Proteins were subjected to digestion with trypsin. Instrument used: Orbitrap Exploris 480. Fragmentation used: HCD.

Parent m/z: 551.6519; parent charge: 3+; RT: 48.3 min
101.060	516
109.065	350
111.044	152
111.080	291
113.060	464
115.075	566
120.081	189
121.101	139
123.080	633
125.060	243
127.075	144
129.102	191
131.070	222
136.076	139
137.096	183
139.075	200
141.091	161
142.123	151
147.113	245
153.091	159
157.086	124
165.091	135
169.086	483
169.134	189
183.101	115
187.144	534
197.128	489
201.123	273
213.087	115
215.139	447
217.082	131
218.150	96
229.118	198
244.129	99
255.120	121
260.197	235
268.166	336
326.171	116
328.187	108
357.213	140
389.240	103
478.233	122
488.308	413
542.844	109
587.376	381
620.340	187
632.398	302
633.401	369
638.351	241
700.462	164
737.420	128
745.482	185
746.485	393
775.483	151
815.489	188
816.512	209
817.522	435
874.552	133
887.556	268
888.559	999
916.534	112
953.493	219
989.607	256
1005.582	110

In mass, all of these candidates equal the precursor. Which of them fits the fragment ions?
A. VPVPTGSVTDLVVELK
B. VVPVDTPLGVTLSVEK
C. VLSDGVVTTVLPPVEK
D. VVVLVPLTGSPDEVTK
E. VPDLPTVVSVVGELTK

A, VPVPTGSVTDLVVELK.

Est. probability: 0.99
Explained peaks: y1-H2O (129.102); y1 (147.113); a2 (169.134); b2 (197.128); internal GSV (244.129); y2 (260.197); internal DLV (328.187); y3 (389.240); y4 (488.308); y5 (587.376); b7-H2O (620.340); b7 (638.351); y6 (700.462); b8 (737.420); y7 (815.489); y8 (916.534); b10 (953.493)